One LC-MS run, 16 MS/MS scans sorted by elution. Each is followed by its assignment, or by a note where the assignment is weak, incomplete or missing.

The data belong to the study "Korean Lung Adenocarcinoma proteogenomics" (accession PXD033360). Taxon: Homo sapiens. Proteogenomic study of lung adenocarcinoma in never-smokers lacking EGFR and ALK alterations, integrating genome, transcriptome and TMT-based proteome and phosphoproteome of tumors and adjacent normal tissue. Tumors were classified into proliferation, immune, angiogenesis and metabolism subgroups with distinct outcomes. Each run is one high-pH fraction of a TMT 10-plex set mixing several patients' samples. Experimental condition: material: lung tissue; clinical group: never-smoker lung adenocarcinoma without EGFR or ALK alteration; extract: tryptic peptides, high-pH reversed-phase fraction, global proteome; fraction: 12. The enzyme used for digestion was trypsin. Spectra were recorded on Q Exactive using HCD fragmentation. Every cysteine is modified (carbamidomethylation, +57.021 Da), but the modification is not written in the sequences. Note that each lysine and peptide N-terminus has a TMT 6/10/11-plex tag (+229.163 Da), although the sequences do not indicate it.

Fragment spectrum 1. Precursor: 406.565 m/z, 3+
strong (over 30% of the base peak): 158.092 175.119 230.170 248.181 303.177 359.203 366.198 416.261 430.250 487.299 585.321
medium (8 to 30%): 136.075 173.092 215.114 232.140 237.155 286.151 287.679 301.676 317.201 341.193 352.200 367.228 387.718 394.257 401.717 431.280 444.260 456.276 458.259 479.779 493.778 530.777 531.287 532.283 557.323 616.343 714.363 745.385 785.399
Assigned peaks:
175.119	y1
230.170	whole tag
303.177	y3
487.299	y5
416.261	y4
158.092	y1-NH3
585.321	b3-NH3
366.198	b4 2+
714.363	b4-NH3
458.259	b6 2+
456.276	b2-NH3
493.778	b7 2+
401.717	b5 2+
301.676	b3 2+
215.114	y2-NH3
286.151	y3-NH3
232.140	y2
237.155	b2 2+
745.385	y7
785.399	b5-NH3
317.201	b1
616.343	y6
Proposed peptide: SREEALAGR (99%)
Modifications: only the fixed ones; Bonds covered: 8 of 8; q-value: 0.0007; Source protein: Centrosomal protein CCDC61 (CCDC61, Q9Y6R9); Organism: Homo sapiens; Precursor neutral mass: 1216.673 Da

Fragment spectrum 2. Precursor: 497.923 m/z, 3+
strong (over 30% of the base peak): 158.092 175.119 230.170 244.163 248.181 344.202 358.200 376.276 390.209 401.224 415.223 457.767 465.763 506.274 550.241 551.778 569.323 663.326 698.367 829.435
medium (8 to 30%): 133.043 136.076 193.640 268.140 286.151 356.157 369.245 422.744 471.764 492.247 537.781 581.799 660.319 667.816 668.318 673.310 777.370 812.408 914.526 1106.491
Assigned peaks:
175.119	y1
550.241	y4
415.223	b5 2+
230.170	whole tag
390.209	y3
358.200	b4 2+
569.323	b3-NH3
698.367	b4-NH3
551.778	b7 2+
663.326	y5
158.092	y1-NH3
829.435	b5
812.408	b5-NH3
471.764	b6 2+
193.640	b1 2+
492.247	precursor-NH3 3+
777.370	y6
1106.491	y9
133.043	C(cam) immonium
286.151	y2-NH3
Proposed peptide: REAENLCSQR (99%)
Modifications: only the fixed ones; Bonds covered: 6 of 9; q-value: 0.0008; Source protein: Meckelin (TMEM67, Q5HYA8); Organism: Homo sapiens; Precursor neutral mass: 1490.747 Da

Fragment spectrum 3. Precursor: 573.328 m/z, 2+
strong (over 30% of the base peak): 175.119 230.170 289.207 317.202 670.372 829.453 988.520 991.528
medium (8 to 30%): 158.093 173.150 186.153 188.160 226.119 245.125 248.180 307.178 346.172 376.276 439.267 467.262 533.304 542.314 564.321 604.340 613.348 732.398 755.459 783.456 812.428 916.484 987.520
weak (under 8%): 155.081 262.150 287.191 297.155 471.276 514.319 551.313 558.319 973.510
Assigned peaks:
230.170	whole tag
829.453	y9
317.202	b1
670.372	b6
289.207	a1
175.119	y1
542.314	b4
783.456	b7
564.321	precursor-H2O 2+
245.125	y2-NH3
158.093	y1-NH3
613.348	b5
346.172	y3-NH3
812.428	y9-NH3
732.398	y8
755.459	a7
533.304	y5
467.262	int(PGAAGL)
604.340	y6
226.119	int(PGA)
155.081	int(PG)
471.276	b3
297.155	int(PGAA)
514.319	a4
262.150	y2
Proposed peptide: SPGAAGLTSR (99%)
Modifications: only the fixed ones; Bonds covered: 9 of 9; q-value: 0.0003; Source protein: HCLS1-binding protein 3 (HS1BP3, Q53T59); Organism: Homo sapiens; Precursor neutral mass: 1144.641 Da

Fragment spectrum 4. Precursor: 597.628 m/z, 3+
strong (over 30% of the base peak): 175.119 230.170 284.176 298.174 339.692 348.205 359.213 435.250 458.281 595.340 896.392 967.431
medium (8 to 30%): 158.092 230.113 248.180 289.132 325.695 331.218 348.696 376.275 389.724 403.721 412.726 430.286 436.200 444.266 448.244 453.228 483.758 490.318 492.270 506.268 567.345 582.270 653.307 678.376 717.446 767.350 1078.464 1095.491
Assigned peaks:
458.281	b2
359.213	b1
967.431	y8
175.119	y1
230.170	whole tag
298.174	b3 2+
339.692	b4-H2O 2+
595.340	b3
896.392	y7
767.350	y6
453.228	y3
348.696	b4 2+
430.286	a2
403.721	b5-H2O 2+
653.307	y5
567.345	a3
1078.464	y9-NH3
412.726	b5 2+
448.244	b6 2+
331.218	a1
1095.491	y9
582.270	y4
230.113	int(TQ)
436.200	y3-NH3
289.132	y2-NH3
678.376	b4-H2O
158.092	y1-NH3
Proposed peptide: EVHTQAENAEFMR (99%)
Modifications: only the fixed ones; Bonds covered: 11 of 12; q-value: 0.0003; Source protein: Heme oxygenase 1 (HMOX1, P09601); Organism: Homo sapiens; Precursor neutral mass: 1789.862 Da

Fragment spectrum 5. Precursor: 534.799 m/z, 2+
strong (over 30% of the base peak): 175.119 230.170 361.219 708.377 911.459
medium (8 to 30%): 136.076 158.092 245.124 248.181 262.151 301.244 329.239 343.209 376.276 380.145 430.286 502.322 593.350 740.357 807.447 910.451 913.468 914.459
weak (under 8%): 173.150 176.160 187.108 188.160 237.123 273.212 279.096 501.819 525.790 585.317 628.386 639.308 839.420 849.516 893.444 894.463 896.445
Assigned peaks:
708.377	b4
230.170	whole tag
361.219	y3
175.119	y1
329.239	b1
301.244	a1
245.124	y2-NH3
380.145	int(TYD)
430.286	b2
158.092	y1-NH3
740.357	y6
136.076	Y immonium
807.447	b5
593.350	b3
343.209	y3-H2O
262.151	y2
187.108	int(VS)
279.096	int(YD)
525.790	precursor-H2O 2+
639.308	y5
Proposed peptide: VTYDVSR (99%)
Modifications: only the fixed ones; Bonds covered: 6 of 6; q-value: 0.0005; Source protein: Inter-alpha-trypsin inhibitor heavy chain H1 (ITIH1, P19827); Organism: Homo sapiens; Precursor neutral mass: 1067.583 Da

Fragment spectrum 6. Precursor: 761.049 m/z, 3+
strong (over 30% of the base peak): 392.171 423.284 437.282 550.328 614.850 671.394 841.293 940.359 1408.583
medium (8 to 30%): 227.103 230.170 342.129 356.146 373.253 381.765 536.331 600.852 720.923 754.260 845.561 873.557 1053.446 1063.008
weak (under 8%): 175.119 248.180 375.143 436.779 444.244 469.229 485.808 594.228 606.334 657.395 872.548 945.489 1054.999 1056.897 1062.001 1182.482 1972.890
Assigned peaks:
614.850	b7 2+
392.171	y3
437.282	b4 2+
841.293	y7
671.394	b8 2+
550.328	b6 2+
1408.583	y12
940.359	y8
230.170	whole tag
356.146	int(PEE)
873.557	b4
1053.446	y9
754.260	y6
227.103	int(PE)
845.561	a4
720.923	b9 2+
373.253	b3 2+
1182.482	y10
175.119	y1
594.228	y5
375.143	y3-NH3
469.229	int(PEEL)
945.489	b13 2+
606.334	b7-NH3 2+
485.808	b5 2+
Proposed peptide: KTGQPEELVSCSDCGR (99%)
Modifications: only the fixed ones; Bonds covered: 11 of 15; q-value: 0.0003; Source protein: Zinc finger protein ubi-d4 (DPF2, Q92785); Organism: Homo sapiens; Precursor neutral mass: 2280.125 Da

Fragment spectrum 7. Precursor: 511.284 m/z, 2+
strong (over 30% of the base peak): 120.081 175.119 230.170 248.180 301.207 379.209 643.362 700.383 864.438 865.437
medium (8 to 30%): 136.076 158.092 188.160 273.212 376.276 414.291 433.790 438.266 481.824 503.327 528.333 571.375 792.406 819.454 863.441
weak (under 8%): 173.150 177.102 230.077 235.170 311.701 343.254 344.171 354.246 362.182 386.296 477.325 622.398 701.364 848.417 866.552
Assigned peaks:
230.170	whole tag
379.209	y3
175.119	y1
643.362	b4
120.081	F immonium
301.207	b1
700.383	b5
158.092	y1-NH3
528.333	b3
414.291	b2
273.212	a1
230.077	int(ND)
386.296	a2
362.182	y3-NH3
Proposed peptide: AINDGFR (99%)
Modifications: only the fixed ones; Bonds covered: 6 of 6; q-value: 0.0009; Source protein: Ephrin type-A receptor 2 (EPHA2, P29317); Organism: Homo sapiens; Precursor neutral mass: 1020.553 Da

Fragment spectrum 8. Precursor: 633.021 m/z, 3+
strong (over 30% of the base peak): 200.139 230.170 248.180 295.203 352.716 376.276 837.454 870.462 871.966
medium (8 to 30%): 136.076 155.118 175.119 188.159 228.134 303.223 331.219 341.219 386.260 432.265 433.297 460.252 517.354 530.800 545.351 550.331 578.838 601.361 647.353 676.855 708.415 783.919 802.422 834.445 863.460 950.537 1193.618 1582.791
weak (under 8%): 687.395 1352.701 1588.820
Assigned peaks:
230.170	whole tag
352.716	y4 2+
376.276	y1
837.454	b5
295.203	y3 2+
433.297	y2
432.265	b2
136.076	Y immonium
530.800	y7 2+
545.351	b3
708.415	b4
331.219	b1
1193.618	b8
303.223	a1
517.354	a3
783.919	y11 2+
802.422	y5-NH3
950.537	b6
676.855	y9 2+
1352.701	y9
687.395	y4-NH3
Proposed peptide: TTIYEIQDDRGK (99%)
Modifications: only the fixed ones; Bonds covered: 10 of 11; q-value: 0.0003; Source protein: Gamma-interferon-inducible protein 16 (IFI16, Q16666); Organism: Homo sapiens; Precursor neutral mass: 1896.041 Da

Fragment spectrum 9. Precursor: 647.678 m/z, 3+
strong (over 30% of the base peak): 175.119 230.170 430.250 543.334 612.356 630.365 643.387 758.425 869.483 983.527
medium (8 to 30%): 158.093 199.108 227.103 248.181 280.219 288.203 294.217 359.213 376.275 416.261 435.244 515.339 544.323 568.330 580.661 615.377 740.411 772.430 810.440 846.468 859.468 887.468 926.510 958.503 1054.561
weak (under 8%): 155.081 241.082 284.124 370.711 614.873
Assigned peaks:
543.334	b3
430.250	b2
983.527	y9
758.425	b5
230.170	whole tag
869.483	y7
643.387	y5
630.365	b4
175.119	y1
612.356	b4-H2O
227.103	int(PE)
887.468	b6
772.430	y6
1054.561	y10
359.213	b1
926.510	y8
544.323	y4
515.339	a3
416.261	y3
199.108	int(PE-CO)
435.244	y7 2+
288.203	y2
740.411	b5-H2O
859.468	a6
958.503	b7
158.093	y1-NH3
155.081	int(GP)
284.124	int(GPE)
Proposed peptide: EALSQEAGGPEVQQLR (99%)
Modifications: only the fixed ones; Bonds covered: 15 of 15; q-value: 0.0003; Source protein: Kelch-like protein 42 (KLHL42, Q9P2K6); Organism: Homo sapiens; Precursor neutral mass: 1940.012 Da

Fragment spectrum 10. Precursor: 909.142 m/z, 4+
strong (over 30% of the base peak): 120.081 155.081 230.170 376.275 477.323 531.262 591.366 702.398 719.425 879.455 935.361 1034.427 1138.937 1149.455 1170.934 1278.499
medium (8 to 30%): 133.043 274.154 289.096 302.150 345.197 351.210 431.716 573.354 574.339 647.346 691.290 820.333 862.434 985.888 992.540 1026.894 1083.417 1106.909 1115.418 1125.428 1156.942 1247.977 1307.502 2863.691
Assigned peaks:
591.366	y3
935.361	b6
879.455	y5
477.323	y2
376.275	y1
1149.455	b8
719.425	y4
120.081	F immonium
702.398	y4-NH3
531.262	b3
230.170	whole tag
1034.427	b7
1170.934	b18 2+
155.081	int(PG)
1278.499	b9
345.197	b1
862.434	y5-NH3
133.043	C(cam) immonium
302.150	int(PGF)
289.096	int(CQ)
574.339	y3-NH3
992.540	y6
691.290	b4
1247.977	b20 2+
820.333	b5
1026.894	b16 2+
1106.909	b17 2+
351.210	y4-H2O 2+
573.354	y3-H2O
647.346	y9 2+
431.716	y5-NH3 2+
Proposed peptide: DGECEDVDECAM(+15.99)GTHTCQPGFLCQNTK (99%)
Modifications: oxidation on M12; Bonds covered: 18 of 26; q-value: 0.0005; Source protein: Fibulin-2 (FBLN2, P98095); Organism: Homo sapiens; Precursor neutral mass: 3632.539 Da

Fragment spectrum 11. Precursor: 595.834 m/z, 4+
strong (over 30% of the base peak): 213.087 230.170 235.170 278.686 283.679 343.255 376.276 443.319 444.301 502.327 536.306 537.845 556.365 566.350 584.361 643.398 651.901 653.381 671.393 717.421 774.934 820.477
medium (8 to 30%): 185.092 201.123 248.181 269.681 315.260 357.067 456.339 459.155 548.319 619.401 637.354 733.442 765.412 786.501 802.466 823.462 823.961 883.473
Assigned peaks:
537.845	y8 2+
230.170	whole tag
376.276	y1
651.901	y10 2+
717.421	y11 2+
774.934	y12 2+
671.393	b5-CH4SO
584.361	b4-CH4SO
502.327	y7 2+
343.255	b1
883.473	b7-CH4SO
315.260	a1
459.155	int(PDMD)
786.501	y5-NH3
823.961	y13 2+ isotope
823.462	y13 2+
Proposed peptide: IM(+15.99)ASSPDMDLATVSALRK (90%)
Modifications: oxidation on M2; Bonds covered: 8 of 17; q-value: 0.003; Source protein: Pyrroline-5-carboxylate reductase 1, mitochondrial (PYCR1, P32322); Organism: Homo sapiens; Precursor neutral mass: 2379.307 Da

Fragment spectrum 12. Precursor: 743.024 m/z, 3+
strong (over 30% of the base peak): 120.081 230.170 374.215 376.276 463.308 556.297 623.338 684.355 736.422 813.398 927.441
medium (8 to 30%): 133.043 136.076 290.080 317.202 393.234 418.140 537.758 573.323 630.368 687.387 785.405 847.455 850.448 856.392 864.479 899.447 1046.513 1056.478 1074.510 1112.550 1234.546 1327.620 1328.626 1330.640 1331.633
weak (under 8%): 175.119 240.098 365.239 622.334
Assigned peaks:
623.338	y3
927.441	b5
463.308	y2
230.170	whole tag
684.355	b3
813.398	b4
556.297	b2
376.276	y1
736.422	y4
120.081	F immonium
393.234	b1
1074.510	b6
1046.513	a6
133.043	C(cam) immonium
864.479	y5
785.405	a4
290.080	int(CE)
899.447	a5
847.455	y5-NH3
418.140	int(CEQ)
136.076	Y immonium
1234.546	b7
365.239	a1
Proposed peptide: YYQENFCEQICSK (99%)
Modifications: only the fixed ones; Bonds covered: 12 of 12; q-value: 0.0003; Source protein: Complement component C6 (C6, P13671); Organism: Homo sapiens; Precursor neutral mass: 2226.050 Da
Another precursor seems to contribute: SLAEGYFDAAGR, 2+, precursor 743.38. Ions: y1 175.119, y4 374.215, b4 630.368, b5 687.387, b6 850.448, y8 856.392, y10 1056.478, b8 1112.550

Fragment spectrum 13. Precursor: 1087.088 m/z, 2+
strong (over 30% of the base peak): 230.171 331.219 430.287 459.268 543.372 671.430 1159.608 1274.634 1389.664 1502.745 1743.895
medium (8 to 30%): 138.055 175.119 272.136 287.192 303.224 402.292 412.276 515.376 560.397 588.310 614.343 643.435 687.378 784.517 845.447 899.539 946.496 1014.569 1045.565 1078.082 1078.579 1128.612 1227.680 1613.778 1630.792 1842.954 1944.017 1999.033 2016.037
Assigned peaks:
430.287	b2
331.219	b1
1159.608	y11
671.430	b4
230.171	whole tag
543.372	b3
459.268	y4
1274.634	y12
1389.664	y13
1502.745	y14
1743.895	y16
402.292	a2
175.119	y1
1078.579	precursor-NH3 2+
303.224	a1
899.539	b6
1014.569	b7
1128.612	b8
784.517	b5
946.496	y9
1630.792	y15
272.136	y2-NH3
515.376	a3
1227.680	b9
1842.954	y17
845.447	y8
643.435	a4
1613.778	y15-NH3
412.276	b2-H2O
1078.082	precursor-H2O 2+
588.310	y5
687.378	y6
1045.565	y10
Proposed peptide: TVLQIDDNVTSAVEGINR (99%)
Modifications: only the fixed ones; Bonds covered: 14 of 17; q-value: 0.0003; Source protein: Mitochondrial import receptor subunit TOM34 (TOMM34, Q15785); Organism: Homo sapiens; Precursor neutral mass: 2172.161 Da

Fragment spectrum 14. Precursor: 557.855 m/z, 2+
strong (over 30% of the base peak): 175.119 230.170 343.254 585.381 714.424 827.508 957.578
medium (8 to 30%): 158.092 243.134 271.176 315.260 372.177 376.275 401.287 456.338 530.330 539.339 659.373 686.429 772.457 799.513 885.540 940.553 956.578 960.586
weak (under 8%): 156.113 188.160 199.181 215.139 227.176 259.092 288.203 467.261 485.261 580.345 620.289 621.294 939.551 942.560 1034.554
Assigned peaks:
714.424	b4
175.119	y1
230.170	whole tag
585.381	b3
827.508	b5
343.254	b1
772.457	y6
456.338	b2
401.287	y3
686.429	a4
315.260	a1
530.330	y4
158.092	y1-NH3
372.177	int(LEE)
271.176	y2-NH3
243.134	int(LE)
799.513	a5
659.373	y5
199.181	int(LL-CO)
485.261	int(LEEL)
259.092	int(EE)
227.176	int(LL)
215.139	int(LE-CO)
288.203	y2
Proposed peptide: LLEELLR (65%); else ILEELLR (25%)
Mass alone cannot separate the I and L versions.
Precursor neutral mass: 1113.695 Da

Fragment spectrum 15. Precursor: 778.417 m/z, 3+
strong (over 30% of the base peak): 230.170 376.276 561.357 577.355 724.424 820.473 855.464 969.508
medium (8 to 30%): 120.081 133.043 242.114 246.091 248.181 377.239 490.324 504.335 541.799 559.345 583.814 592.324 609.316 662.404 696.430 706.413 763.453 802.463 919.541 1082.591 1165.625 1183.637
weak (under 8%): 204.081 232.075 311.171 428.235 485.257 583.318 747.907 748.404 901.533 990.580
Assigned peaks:
969.508	b6
724.424	b4
820.473	y6
561.357	y3
855.464	b5
376.276	y1
230.170	whole tag
577.355	b3
662.404	y4
763.453	y5
490.324	b2
504.335	y2
706.413	b4-H2O
1082.591	b7
802.463	y6-H2O
919.541	y7
120.081	F immonium
377.239	b1
246.091	int(MN)
559.345	b3-H2O
133.043	C(cam) immonium
1165.625	b8-H2O
696.430	a4
1183.637	b8
232.075	int(CA)
204.081	int(CA-CO)
990.580	y8
901.533	y7-H2O
Proposed peptide: FLSFMNLTCAVGTTGQK (99%)
Modifications: only the fixed ones; Bonds covered: 16 of 16; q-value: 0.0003; Source protein: Wings apart-like protein homolog (WAPL, Q7Z5K2); Organism: Homo sapiens; Precursor neutral mass: 2332.229 Da

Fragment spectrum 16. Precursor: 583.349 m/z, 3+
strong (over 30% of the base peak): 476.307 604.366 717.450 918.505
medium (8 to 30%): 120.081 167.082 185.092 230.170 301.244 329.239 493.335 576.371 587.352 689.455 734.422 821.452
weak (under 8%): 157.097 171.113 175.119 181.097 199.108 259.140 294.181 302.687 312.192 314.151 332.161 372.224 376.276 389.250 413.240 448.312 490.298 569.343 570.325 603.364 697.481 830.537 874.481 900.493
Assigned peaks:
604.366	b3
918.505	y8
717.450	b4
476.307	b2
587.352	y5
329.239	b1
576.371	a3
821.452	y7
689.455	a4
120.081	F immonium
230.170	whole tag
301.244	a1
734.422	y6
167.082	int(PS-H2O)
185.092	int(PS)
175.119	y1
294.181	y5 2+
314.151	int(PSF-H2O)
570.325	y5-NH3
157.097	int(PS-CO)
900.493	y8-H2O
490.298	y4
830.537	b5
181.097	int(PT-H2O)
199.108	int(PT)
448.312	a2
259.140	y2-NH3
569.343	y5-H2O
372.224	y3-NH3
171.113	int(PT-CO)
312.192	int(PTL)
389.250	y3
413.240	int(PTLT)
332.161	int(PSF)
Proposed peptide: VFQLLPSFPTLTR (99%)
Modifications: only the fixed ones; Bonds covered: 11 of 12; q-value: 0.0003; Source protein: Kinase suppressor of Ras 1 (KSR1, Q8IVT5); Organism: Homo sapiens; Precursor neutral mass: 1747.025 Da